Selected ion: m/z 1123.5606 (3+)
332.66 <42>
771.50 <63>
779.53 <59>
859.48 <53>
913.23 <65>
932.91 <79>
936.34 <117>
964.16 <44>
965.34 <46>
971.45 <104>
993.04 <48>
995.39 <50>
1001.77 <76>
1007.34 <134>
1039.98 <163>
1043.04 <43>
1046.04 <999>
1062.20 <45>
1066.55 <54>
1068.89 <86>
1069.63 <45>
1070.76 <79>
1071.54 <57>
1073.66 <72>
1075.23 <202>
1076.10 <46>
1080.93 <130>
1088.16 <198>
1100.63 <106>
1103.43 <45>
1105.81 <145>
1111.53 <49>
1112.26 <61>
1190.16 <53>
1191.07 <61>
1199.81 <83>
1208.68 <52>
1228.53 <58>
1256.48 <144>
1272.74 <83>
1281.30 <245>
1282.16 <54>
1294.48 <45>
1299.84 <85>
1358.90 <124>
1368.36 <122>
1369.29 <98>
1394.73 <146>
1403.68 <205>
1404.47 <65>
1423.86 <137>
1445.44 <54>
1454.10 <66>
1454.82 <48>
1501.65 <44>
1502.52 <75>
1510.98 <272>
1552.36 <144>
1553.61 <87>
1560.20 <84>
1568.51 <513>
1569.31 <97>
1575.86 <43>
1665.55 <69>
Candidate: VFTESEDRTASAEEIKAFEKELSHATIDSK
Est. probability: 99%
Theoretical neutral mass: 3367.6420 Da
Explained intensity: 52%
Order not shown by the fragments: V1-D7, R8-S11, E14-K16, F18-E19, A25-T26
Assignments: 771.50: y7 | 971.45: y9 | 1100.63: y10 | 1228.53: y11 | 1575.86: y14 | 1073.66: y19(2+) | 1281.30: y23(2+) | 1294.48: b12 | 1423.86: b13 | 932.91: b17(2+) | 1199.81: b21(2+) | 1256.48: b22(2+) | 1299.84: b23(2+) | 1368.36: b24(2+) | 1454.10: b26(2+) | 1510.98: b27(2+) | 1568.51: b28(2+) | 1046.04: b28(3+) | 1075.23: b29(3+) | 1403.68: b25(2+) or y25(2+)

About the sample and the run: Organism: Homo sapiens. The sample: material: cultured cells; health: colorectal cancer; mixed cell lines: SW480 (non-metastatic) and SW620 (metastatic). The sample was digested using trypsin. Source instrument: LTQ Orbitrap Velos. MS2 resolution: low (0.5 m/z tolerance).